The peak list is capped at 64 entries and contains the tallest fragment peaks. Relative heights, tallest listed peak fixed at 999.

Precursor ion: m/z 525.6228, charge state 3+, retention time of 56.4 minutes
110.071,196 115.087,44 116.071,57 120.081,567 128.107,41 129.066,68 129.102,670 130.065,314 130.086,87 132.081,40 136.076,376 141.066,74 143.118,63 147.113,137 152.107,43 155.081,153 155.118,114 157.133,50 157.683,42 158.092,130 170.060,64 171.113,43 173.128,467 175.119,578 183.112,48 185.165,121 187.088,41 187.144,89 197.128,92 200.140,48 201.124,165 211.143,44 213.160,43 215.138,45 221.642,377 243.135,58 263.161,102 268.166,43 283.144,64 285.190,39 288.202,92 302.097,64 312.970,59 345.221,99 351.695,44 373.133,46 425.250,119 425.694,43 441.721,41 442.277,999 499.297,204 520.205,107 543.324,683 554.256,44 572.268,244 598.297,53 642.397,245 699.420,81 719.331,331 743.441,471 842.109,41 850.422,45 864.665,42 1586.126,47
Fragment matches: 175.119 is y1+, 288.202 is y2+, 345.221 is y3+, 442.277 is y4+, 221.642 is y4++, 543.324 is y5+, 642.397 is y6+, 743.441 is y7+, 200.140 is b2+, 572.268 is b6+, 719.331 is b7+, 158.092 is y1-NH3+, 425.250 is y4-NH3+, 263.161 is y5-H2O++, 183.112 is b2-NH3+, 554.256 is b6-H2O+, 129.066 is internal AG, 143.118 is internal GI-CO, 155.081 is internal PG, 171.113 is internal GI, 173.128 is internal TV-CO, 187.144 is internal LT-CO, 197.128 is internal LT-H2O, 201.124 is internal TV, 215.138 is internal LT, 268.166 is internal PGI, 302.097 is internal GED, 373.133 is internal AGED, 120.081 is immonium F
Candidates:
- KAAGEDFLTVTPGIR, firm, 99%
Modifications: none
Chemical formula: C70H115N19O22
Calculated monoisotopic mass: 1573.8464 Da
Error: +0.1 ppm
Share of listed intensity explained: 65%
Backbone bonds with an ion: 10 of 14
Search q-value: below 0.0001
From protein: Orotidine 5'-phosphate decarboxylase (pyrF, A0A0B6AVC0)
Location: 170-184
Taxon: Priestia megaterium
Precursor neutral mass: 1573.847 Da

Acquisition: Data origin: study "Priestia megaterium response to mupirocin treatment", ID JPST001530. Origin (species): Priestia megaterium NBRC 15308 = ATCC 14581. Recorded for this sample: strain: NBRC 15308 (ATCC 14581). Proteolysis: trypsin. MS instrument: Q Exactive.